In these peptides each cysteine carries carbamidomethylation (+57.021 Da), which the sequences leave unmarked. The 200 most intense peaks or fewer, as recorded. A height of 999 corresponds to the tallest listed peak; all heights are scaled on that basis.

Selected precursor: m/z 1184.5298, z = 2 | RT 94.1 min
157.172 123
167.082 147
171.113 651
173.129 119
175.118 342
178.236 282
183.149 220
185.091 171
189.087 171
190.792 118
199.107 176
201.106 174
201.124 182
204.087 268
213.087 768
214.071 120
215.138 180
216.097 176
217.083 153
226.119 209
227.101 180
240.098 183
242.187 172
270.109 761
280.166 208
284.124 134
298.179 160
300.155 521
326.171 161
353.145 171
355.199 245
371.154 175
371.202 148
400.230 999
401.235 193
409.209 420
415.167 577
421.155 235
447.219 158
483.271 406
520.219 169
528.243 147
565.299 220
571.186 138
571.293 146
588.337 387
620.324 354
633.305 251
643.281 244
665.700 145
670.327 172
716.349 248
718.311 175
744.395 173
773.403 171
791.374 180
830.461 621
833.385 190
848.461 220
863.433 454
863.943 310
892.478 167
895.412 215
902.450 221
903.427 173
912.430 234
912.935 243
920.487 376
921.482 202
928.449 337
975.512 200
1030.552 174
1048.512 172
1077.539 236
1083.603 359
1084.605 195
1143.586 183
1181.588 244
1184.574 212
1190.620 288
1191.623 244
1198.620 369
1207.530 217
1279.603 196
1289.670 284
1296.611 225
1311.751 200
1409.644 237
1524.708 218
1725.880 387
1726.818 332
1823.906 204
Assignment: GIEFPMADLDALS(+79.97)PIHT(+79.97)PQR, probability 99%
Mass error: +3.3 ppm; Explained intensity: 29%; Bonds covered: 7 of 19; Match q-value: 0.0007; Species: Mus musculus
Fragment assignments: 175.118 -> y1, 400.230 -> y3, 718.311 -> y5, 928.449 -> y7, 171.113 -> b2, 300.155 -> b3, 447.219 -> b4, 483.271 -> y4-H3PO4, 620.324 -> y5-H3PO4, 830.461 -> y7-H3PO4, 1181.588 -> y10-H3PO4, 1296.611 -> y11-H3PO4, 1524.708 -> y13-H3PO4, 1726.818 -> y15-H3PO4, 912.430 -> y16-H3PO4^2, 415.167 -> internal PMAD, 401.235 -> y3 M+1, 912.935 -> y16-H3PO4^2 M+1

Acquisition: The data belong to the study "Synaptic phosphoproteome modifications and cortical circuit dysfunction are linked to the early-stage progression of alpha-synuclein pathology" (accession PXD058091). Source organism: Mus musculus. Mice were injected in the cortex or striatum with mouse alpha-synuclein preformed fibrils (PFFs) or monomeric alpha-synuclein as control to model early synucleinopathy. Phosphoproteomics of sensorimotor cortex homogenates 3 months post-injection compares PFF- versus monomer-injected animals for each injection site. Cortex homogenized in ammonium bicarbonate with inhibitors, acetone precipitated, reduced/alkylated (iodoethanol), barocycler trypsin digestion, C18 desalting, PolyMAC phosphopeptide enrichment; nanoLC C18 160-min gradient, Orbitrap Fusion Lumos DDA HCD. The digest was prepared with trypsin. Acquired on Orbitrap Fusion Lumos with HCD.